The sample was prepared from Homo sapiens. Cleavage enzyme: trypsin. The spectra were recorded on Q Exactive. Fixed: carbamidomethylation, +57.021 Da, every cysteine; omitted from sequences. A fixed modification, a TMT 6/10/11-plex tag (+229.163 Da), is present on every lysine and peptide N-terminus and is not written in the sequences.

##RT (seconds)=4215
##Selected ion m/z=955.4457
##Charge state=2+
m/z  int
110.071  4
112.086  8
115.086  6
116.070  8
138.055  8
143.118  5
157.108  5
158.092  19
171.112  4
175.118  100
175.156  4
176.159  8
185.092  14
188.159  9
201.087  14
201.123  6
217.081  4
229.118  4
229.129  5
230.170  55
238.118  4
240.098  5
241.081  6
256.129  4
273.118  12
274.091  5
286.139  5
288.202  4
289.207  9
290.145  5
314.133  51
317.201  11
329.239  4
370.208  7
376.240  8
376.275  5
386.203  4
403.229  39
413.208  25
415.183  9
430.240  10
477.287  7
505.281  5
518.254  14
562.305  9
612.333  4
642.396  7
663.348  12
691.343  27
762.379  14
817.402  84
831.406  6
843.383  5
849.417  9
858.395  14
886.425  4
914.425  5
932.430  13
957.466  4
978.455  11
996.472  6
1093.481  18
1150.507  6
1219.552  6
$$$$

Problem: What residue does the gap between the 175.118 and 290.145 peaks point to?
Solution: The peaks are 115.027 apart, matching aspartate (D) with residue mass 115.027.

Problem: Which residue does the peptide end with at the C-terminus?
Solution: Arginine, written R.

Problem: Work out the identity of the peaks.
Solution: {"112.086": "imm. R-NH3", "143.118": "int. GL-CO", "157.108": "y1-H2O", "158.092": "y1-NH3", "171.112": "int. GL", "175.118": "y1", "201.087": "int. EA", "201.123": "int. DI-CO", "217.081": "int. SE", "229.118": "int. DI", "230.170": "cleaved tag", "273.118": "y2-NH3", "286.139": "int. N[Deamidated]GL", "289.207": "a1", "290.145": "y2", "317.201": "b1", "376.240": "a2", "386.203": "y3-NH3", "403.229": "y3", "415.183": "int. EN[Deamidated]GL", "477.287": "a3", "505.281": "b3", "518.254": "y4", "562.305": "b4", "663.348": "a5", "691.343": "b5", "762.379": "b6", "817.402": "y7", "831.406": "b7-H2O", "849.417": "b7", "914.425": "y8-H2O", "932.430": "y8", "978.455": "b8", "1093.481": "b9", "1150.507": "b10", "1219.552": "y11"}

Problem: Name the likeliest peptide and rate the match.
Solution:
1. SSTGEASEN[Deamidated]GLEDIDR, 99%

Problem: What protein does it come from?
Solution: Ribosome quality control complex subunit TCF25 (TCF25, Q9BQ70), residues 137 to 152.

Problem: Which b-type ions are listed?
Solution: b1, b3, b4, b5, b6, b7, b8, b9 and b10.